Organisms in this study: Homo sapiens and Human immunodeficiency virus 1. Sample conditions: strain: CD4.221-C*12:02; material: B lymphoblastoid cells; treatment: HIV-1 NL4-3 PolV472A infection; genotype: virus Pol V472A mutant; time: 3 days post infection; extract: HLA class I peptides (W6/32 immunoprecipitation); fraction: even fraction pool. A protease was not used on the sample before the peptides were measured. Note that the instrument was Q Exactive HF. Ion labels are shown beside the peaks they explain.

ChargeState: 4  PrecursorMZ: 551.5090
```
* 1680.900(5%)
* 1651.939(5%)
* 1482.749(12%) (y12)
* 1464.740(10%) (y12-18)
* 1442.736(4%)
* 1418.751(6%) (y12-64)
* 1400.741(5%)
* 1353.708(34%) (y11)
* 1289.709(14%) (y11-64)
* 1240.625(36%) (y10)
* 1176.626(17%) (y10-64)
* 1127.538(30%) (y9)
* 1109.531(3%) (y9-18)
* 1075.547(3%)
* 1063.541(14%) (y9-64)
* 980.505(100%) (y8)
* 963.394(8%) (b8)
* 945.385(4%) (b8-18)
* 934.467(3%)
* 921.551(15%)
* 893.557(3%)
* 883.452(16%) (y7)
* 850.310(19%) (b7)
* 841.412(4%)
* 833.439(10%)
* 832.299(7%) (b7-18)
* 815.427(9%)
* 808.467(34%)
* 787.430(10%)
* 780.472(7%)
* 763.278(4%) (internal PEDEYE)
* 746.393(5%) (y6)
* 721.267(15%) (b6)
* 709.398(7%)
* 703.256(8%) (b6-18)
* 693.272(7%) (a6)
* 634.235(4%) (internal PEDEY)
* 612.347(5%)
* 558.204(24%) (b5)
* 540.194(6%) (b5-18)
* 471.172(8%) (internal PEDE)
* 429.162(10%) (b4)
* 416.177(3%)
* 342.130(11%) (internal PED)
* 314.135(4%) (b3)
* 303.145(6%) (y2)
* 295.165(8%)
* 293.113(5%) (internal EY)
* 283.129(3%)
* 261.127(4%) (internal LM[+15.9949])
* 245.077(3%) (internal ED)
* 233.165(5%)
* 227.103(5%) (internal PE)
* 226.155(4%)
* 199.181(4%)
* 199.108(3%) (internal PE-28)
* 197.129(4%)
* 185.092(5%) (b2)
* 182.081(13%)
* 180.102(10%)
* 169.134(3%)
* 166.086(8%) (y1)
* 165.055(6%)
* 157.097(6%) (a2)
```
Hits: {"SPEDEYELLM[+15.9949]PHRISSHF": "98%"}
Error: +0.8 ppm | Matched intensity: 72% | Measured neutral mass: 2202.007 Da | Residues whose order the peaks leave open: S1-P2, R13-S16